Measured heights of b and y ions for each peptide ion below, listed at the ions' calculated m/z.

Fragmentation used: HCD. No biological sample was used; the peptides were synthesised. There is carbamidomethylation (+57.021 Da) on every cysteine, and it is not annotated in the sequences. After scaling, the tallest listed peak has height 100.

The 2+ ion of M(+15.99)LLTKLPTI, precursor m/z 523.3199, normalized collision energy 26
132.102	37	y1
261.127	80	b2
330.202	71	y3
374.211	72	b3
393.260	8	y7++
407.249	18	b7++
443.286	19	y4
457.773	28	b8++
475.258	7	b4
571.381	18	y5
603.353	10	b5
672.429	88	y6
716.438	50	b6
785.513	100	y7
813.490	7	b7
898.597	9	y8
914.538	31	b8

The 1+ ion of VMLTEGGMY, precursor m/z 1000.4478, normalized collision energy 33
182.081	14	y1
231.116	100	b2
313.122	23	y2
344.200	27	b3
370.143	4	y3
427.165	7	y4
445.248	19	b4
574.291	5	b5
631.312	2	b6
657.255	8	y6
688.333	10	b7
770.339	3	y7
819.374	2	b8

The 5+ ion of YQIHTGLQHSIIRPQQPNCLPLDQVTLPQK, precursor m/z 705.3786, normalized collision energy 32
147.113	14	y1
275.171	6	y2
292.129	23	b2
372.224	100	y3
405.213	4	b3
471.246	3	b8++
485.308	13	y4
539.775	13	b9++
542.272	5	b4
569.827	11	y10++
583.291	10	b10++
586.356	40	y5
634.343	27	b16+++
639.833	6	b11++
643.320	5	b5
685.424	17	y6
696.375	13	b12++
700.341	7	b6
704.708	40	b18+++
758.052	29	b19+++
774.426	8	b13++
813.483	8	y7
886.981	5	b15++
928.510	17	y8
941.484	7	b8
951.011	20	b16++
1056.558	8	b18++
1136.574	8	b19++
1138.647	13	y10
1193.116	8	b20++

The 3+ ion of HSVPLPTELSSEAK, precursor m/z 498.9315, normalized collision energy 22
147.113	3	y1
211.113	7	b4++
218.150	13	y2
225.098	5	b2
316.182	8	b6++
317.674	2	y6++
324.167	26	b3
366.706	7	b7++
421.219	15	b4
431.227	4	b8++
434.225	8	y4
481.245	99	y9++
521.257	38	y5
531.285	2	b10++
534.303	100	b5
634.341	36	y6
732.404	3	b7
763.383	26	y7
861.446	14	b8
864.431	25	y8
961.484	22	y9

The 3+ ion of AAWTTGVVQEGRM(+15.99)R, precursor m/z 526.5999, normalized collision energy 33
143.081	14	b2
175.119	6	y1
268.142	2	y4++
329.161	5	b3
396.693	2	y6++
430.208	3	b4
446.227	10	y7++
495.761	4	y8++
524.272	33	y9++
535.277	2	y4
574.796	64	y10++
625.320	100	y11++
702.340	1	b13++
718.359	49	y12++
753.878	6	y13++

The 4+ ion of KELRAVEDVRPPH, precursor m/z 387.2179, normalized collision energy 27
156.077	10	y1
253.130	1	y2
253.645	1	y4++
258.145	1	b2
299.687	1	b5++
303.180	100	y5++
349.221	1	b6++
350.182	7	y3
360.693	1	y6++
399.563	1	b10+++
413.743	1	b7++
425.214	1	y7++
430.242	5	y11+++
431.914	1	b11+++
464.265	1	b12+++
471.256	20	b8++
473.256	18	y12+++
474.749	1	y8++
506.283	2	y4
510.267	1	y9++
520.790	1	b9++
720.379	1	y6
849.421	1	y7

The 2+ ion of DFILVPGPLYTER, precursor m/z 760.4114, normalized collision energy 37
175.119	7	y1
263.103	72	b2
304.162	1	y2
376.187	67	b3
389.708	2	y6++
405.209	2	y3
418.219	1	y7++
466.745	3	y8++
489.271	9	b4
516.280	1	y9++
568.273	3	y4
588.339	1	b5
681.357	1	y5
778.409	3	y6
835.431	6	y7
932.484	100	y8
1031.552	9	y9
1144.636	6	y10
1257.720	1	y11

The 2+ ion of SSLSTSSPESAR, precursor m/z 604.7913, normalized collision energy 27
175.071	15	b2
175.119	3	y1
246.156	2	y2
288.155	17	b3
323.661	1	y6++
333.188	5	y3
367.177	1	y7++
375.187	18	b4
417.701	2	y8++
461.217	3	y9++
462.231	2	y4
476.235	4	b5
517.759	9	y10++
559.283	56	y5
561.275	1	y11++
563.267	2	b6
646.315	46	y6
650.299	1	b7
733.348	75	y7
834.395	66	y8
921.427	100	y9
1034.511	9	y10

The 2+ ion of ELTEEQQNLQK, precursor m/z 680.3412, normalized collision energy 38
147.113	74	y1
243.134	100	b2
275.171	73	y2
344.182	17	b3
379.711	2	y6++
388.255	62	y3
473.224	6	b4
502.298	78	y4
559.278	1	y9++
602.267	3	b5
630.357	36	y5
758.416	31	y6
858.384	1	b7
887.458	54	y7
972.427	1	b8
1016.501	27	y8
1117.548	33	y9
1230.632	1	y10

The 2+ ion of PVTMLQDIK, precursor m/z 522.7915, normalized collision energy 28
147.113	25	y1
197.128	54	b2
260.197	32	y2
298.176	20	b3
429.217	5	b4
503.282	8	y4
542.301	4	b5
616.366	14	y5
670.359	12	b6
747.407	17	y6
785.386	19	b7
848.455	100	y7
947.523	20	y8

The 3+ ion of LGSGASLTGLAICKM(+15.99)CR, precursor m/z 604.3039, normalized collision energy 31
171.113	43	b2
175.119	15	y1
258.145	13	b3
315.166	5	b4
335.150	8	y2
385.659	3	y5++
386.203	6	b5
442.201	4	y6++
473.235	9	b6
477.720	9	y7++
482.185	8	y3
534.262	4	y8++
562.772	17	y9++
586.320	7	b7
610.280	10	y4
613.296	55	y10++
669.838	19	y11++
713.354	55	y12++
744.389	5	b9
748.873	18	y13++
770.311	32	y5
777.383	35	y14++
820.899	43	y15++
849.410	100	y16++
883.395	13	y6
954.432	24	y7
1067.516	5	y8
1124.537	15	y9
1225.585	17	y10

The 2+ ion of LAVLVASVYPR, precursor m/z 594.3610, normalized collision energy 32
175.119	3	y1
185.128	45	b2
272.172	9	y2
284.197	56	b3
397.281	16	b4
435.235	13	y3
452.766	1	y8++
496.349	3	b5
534.303	10	y4
567.386	1	b6
621.336	37	y5
692.373	100	y6
791.441	86	y7
904.525	60	y8
1003.594	18	y9
1074.631	5	y10